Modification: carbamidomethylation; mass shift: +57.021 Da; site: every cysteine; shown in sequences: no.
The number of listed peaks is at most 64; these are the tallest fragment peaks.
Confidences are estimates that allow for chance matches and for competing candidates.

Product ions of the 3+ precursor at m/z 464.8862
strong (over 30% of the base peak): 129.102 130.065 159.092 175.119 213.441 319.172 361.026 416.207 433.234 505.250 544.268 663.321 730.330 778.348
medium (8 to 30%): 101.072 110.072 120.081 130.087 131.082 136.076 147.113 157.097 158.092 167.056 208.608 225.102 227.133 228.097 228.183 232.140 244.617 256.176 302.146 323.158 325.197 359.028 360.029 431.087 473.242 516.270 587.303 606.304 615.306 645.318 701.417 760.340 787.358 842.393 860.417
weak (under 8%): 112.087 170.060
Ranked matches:
1) RVCQADGTWSGR: confident
PTMs: only the fixed ones
Chemical formula: C56H89N21O19S
Theoretical neutral mass: 1391.6364 Da
Share of listed intensity explained: 61%
Annotation: y1 175.12 | y2 232.14 | y3 319.17 | y4 505.25 | y5 606.30 | y6 663.32 | y7 778.35 | b2 256.18 | b3 416.21 | b3^2+ 208.61 | b4 544.27 | b5 615.31 | b6 730.33 | b7 787.36 | y1-NH3 158.09 | y3-NH3 302.15 | y4-NH3^2+ 244.62 | y6-H2O 645.32 | y6-H2O^2+ 323.16 | y7-H2O 760.34 | b2-NH3^2+ 120.08 | a2 228.18 | a4 516.27 | immonium Q 101.07 | immonium R-NH3 112.09 | immonium W 159.09

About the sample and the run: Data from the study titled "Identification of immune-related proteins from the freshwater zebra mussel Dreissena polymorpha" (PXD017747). Sample species: Dreissena polymorpha. Protease used: trypsin. Instrument used: Q Exactive HF.